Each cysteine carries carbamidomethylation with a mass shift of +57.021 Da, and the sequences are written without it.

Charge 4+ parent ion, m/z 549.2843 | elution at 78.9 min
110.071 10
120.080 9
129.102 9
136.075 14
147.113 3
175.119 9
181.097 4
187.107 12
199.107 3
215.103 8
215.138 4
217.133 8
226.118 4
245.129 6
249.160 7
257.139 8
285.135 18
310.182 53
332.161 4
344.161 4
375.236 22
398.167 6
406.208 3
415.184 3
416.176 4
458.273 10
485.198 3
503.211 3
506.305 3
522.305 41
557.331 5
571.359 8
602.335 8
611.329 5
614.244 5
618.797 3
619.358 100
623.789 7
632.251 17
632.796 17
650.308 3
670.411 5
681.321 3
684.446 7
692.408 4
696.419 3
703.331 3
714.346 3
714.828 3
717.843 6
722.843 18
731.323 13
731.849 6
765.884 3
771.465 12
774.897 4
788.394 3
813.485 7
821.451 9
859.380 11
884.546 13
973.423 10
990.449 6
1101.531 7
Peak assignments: 110.071 -> imm H, 120.080 -> imm F, 136.075 -> imm Y, 175.119 -> y(1), 181.097 -> int(PT-18), 199.107 -> int(PT), 215.138 -> int(TL), 217.133 -> int(PF-28), 245.129 -> int(PF), 257.139 -> a(2), 285.135 -> b(2), 310.182 -> y(5)^2, 332.161 -> int(PFS), 375.236 -> y(3), 398.167 -> b(3)-18, 406.208 -> int(NKY), 416.176 -> b(3), 485.198 -> b(4)-18, 503.211 -> b(4), 522.305 -> y(4), 602.335 -> y(5)-17, 614.244 -> b(5)-18, 619.358 -> y(5), 623.789 -> b(10)-18^2, 632.251 -> b(5), 632.796 -> b(10)^2, 681.321 -> b(11)^2, 722.843 -> b(12)-18^2, 731.323 -> b(6), 731.849 -> b(12)^2, 788.394 -> b(13)^2, 859.380 -> b(7), 973.423 -> b(8)
ID: HFMSEVQNKYPTLPFSLR
Posterior probability: 0.99
Other contenders: none close
Modified residues: none
Error: +1.8 ppm
Bonds covered: 14 of 17
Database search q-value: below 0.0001
Source protein: Proliferation-associated protein 2G4, putative (TGME49_279390, S8GGC0)
Residues: 343-360
Observed mass: 2193.108 Da

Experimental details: Origin (species): Toxoplasma gondii ME49. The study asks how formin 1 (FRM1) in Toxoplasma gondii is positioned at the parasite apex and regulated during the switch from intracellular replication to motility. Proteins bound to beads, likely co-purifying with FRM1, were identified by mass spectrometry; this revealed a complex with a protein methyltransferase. Recorded for this sample: strain: ME49; extract: in-gel tryptic digest. The peptides result from digestion with trypsin. Instrument of acquisition: Orbitrap Eclipse.